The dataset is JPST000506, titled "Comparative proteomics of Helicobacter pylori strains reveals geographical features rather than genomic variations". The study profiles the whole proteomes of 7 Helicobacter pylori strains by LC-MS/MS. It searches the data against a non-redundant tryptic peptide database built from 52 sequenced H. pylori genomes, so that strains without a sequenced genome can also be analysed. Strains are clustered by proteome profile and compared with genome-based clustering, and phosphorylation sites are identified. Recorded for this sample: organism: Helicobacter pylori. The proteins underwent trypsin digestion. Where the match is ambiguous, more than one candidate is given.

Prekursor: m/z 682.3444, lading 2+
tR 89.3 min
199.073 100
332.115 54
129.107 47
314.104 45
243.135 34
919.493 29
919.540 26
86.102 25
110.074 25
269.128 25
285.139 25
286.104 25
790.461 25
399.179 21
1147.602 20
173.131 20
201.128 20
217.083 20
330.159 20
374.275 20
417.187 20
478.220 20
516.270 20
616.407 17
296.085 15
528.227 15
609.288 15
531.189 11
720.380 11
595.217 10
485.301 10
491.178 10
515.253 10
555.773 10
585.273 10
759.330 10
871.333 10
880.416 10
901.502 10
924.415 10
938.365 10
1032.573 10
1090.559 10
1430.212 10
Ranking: {"DTDLESSLEVKK": "high"}
Chemical formula: C57H98N14O24; Precursor error: -10.0 ppm; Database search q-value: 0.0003; From protein: Signal recognition particle protein (ffh, P56005); Organism: Helicobacter pylori
Explained peaks:
374.275 → y3
616.407 → y5
790.461 → y7
919.493 → y8
1032.573 → y9
1147.602 → y10
217.083 → b2
332.115 → b3
609.288 → b11++
485.301 → y4-H2O
901.502 → y8-H2O
199.073 → b2-H2O
314.104 → b3-H2O